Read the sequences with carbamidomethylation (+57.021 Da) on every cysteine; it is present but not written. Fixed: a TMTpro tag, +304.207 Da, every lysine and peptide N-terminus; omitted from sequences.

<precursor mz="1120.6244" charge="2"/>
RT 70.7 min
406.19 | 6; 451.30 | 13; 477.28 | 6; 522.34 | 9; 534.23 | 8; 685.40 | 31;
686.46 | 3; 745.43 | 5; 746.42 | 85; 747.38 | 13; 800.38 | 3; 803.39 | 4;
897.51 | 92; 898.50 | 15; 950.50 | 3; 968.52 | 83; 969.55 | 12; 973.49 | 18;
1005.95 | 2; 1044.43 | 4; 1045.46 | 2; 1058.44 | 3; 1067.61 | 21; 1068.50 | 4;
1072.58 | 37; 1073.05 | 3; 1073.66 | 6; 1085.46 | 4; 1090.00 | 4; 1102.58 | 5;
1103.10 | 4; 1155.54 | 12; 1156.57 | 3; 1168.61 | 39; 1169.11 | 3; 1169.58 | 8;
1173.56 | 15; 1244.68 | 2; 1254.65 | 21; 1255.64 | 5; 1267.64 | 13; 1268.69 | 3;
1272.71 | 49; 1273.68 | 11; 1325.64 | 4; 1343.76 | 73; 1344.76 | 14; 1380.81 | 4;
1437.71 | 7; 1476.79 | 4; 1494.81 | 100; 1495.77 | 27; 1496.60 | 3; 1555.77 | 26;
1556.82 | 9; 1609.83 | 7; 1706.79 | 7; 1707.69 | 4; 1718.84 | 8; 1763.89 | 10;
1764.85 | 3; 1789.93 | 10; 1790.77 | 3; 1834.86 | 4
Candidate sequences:
1) TAGPN(deam)GGLVTVAPDYAK [98%]
Mods: deamidation on N5 | Intensity explained: 94% | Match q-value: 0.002 | Protein match: N-acetylmuramoyl-L-alanine amidase (KY5_7686c, A0A291QMJ0) | Protein positions: 446-462 | Organism: Streptomyces formicae | Residues the ladder does not order: none
Fragment assignments: 406.19: b1 | 451.30: y1 | 477.28: b2 | 522.34: y2 | 534.23: b3 | 685.40: y3 | 686.46: y3 isotope | 746.42: b5 | 747.38: b5 isotope | 800.38: y4 | 803.39: b6 | 897.51: y5 | 898.50: y5 isotope | 950.50: y6-H2O | 968.52: y6 | 969.55: y6 isotope | 973.49: b8 | 1067.61: y7 | 1068.50: y7 isotope | 1072.58: b9 | 1155.54: b10-H2O | 1168.61: y8 | 1173.56: b10 | 1244.68: a11 | 1254.65: b11-H2O | 1267.64: y9 | 1268.69: y9 isotope | 1272.71: b11 | 1273.68: b11 isotope | 1325.64: b12-H2O | 1343.76: b12 | 1344.76: b12 isotope | 1380.81: y10 | 1437.71: y11 | 1476.79: y12-H2O | 1494.81: y12 | 1495.77: y12 isotope | 1555.77: b14 | 1556.82: b14 isotope | 1609.83: y13 | 1706.79: y14 | 1707.69: y14 isotope | 1718.84: b15 | 1763.89: y15 | 1764.85: y15 isotope | 1789.93: b16 | 1790.77: b16 isotope | 1834.86: y16

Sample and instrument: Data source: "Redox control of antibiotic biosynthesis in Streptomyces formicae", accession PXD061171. The biological source of the sample is Streptomyces formicae. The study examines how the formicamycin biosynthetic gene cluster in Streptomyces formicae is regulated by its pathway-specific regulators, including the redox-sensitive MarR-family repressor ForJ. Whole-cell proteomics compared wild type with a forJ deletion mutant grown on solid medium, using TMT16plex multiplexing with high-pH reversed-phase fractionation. Experimental condition: material: whole-cell biomass; medium: SFM agar; time: 5 days growth. Protease used: trypsin. Run on Orbitrap Eclipse, fragmented with CID. MS2 resolution: low (0.5 m/z tolerance).